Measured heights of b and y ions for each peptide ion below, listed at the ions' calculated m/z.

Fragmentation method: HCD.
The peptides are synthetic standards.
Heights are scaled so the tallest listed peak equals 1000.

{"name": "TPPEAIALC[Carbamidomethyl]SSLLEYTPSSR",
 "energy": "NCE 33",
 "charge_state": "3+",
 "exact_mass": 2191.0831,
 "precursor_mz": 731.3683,
 "peak_list": [[175.119, 244, "y1"], [199.108, 140, "b2"], [223.622, 40, "y4++"], [262.151, 37, "y2"], [274.145, 12, "y5++"], [296.160, 18, "b3"], [349.183, 51, "y3"], [425.203, 32, "b4"], [446.236, 705, "y4"], [496.240, 80, "b5"], [533.282, 18, "y9++"], [547.283, 466, "y5"], [609.324, 231, "b6"], [680.361, 469, "b7"], [710.347, 850, "y6"], [793.445, 518, "b8"], [839.389, 1000, "y7"], [952.473, 771, "y8"], [953.476, 439, "b9"], [1040.508, 33, "b10"], [1065.557, 146, "y9"], [1127.540, 105, "b11"], [1152.589, 73, "y10"], [1239.622, 83, "y11"], [1240.624, 129, "b12"]]}

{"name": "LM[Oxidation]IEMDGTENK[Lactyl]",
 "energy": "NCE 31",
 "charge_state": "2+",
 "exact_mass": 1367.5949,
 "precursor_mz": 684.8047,
 "peak_list": [[219.134, 6, "y1"], [261.127, 1000, "b2"], [368.161, 5, "y6++"], [374.211, 229, "b3"], [462.219, 134, "y3"], [498.203, 92, "y8++"], [503.253, 86, "b4"], [563.267, 51, "y4"], [620.289, 345, "y5"], [628.263, 32, "y10++"], [735.316, 210, "y6"], [866.356, 372, "y7"], [907.390, 52, "b8"], [995.399, 474, "y8"], [1108.483, 466, "y9"], [1255.518, 48, "y10"]]}

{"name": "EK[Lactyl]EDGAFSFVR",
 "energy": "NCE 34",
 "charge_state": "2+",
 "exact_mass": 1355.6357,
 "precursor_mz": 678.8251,
 "peak_list": [[175.119, 477, "y1"], [274.187, 128, "y2"], [330.166, 254, "b2"], [421.256, 110, "y3"], [508.288, 336, "y4"], [655.356, 396, "y5"], [726.393, 165, "y6"], [783.415, 663, "y7"], [898.442, 734, "y8"], [1027.484, 1000, "y9"], [1227.600, 43, "y10"]]}